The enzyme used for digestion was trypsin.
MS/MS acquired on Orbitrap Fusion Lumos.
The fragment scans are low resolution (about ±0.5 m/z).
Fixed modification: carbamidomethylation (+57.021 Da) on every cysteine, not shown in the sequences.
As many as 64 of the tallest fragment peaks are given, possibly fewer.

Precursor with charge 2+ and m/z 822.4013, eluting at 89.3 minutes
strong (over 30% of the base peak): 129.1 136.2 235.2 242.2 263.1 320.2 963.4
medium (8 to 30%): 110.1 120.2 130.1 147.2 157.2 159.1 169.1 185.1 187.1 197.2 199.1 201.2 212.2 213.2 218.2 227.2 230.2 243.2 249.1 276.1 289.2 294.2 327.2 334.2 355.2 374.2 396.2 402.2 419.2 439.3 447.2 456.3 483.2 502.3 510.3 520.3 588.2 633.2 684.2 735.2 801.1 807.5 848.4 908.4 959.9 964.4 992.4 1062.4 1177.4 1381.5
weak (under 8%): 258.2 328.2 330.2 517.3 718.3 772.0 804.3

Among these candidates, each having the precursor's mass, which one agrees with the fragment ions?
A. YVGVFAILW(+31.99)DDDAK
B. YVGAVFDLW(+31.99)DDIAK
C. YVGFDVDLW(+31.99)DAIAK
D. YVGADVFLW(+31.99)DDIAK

C - YVGFDVDLW(+31.99)DAIAK. Match counts for b and y ions: 7 for A, 5 for B, 12 for C and 6 for D.

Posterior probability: 90%
Annotation: y1+ at 147.2, y2+ at 218.2, y4+ at 402.2, y5+ at 517.3, y6+ at 735.2, y7+ at 848.4, y8+ at 963.4, y9+ at 1062.4, y10+ at 1177.4, y12+ at 1381.5, b2+ at 263.1, b3+ at 320.2, y1-H2O+ at 129.1, y6-NH3+ at 718.3, a2+ at 235.2, a4+ at 439.3, immonium F at 120.2, y8+ 13C at 964.4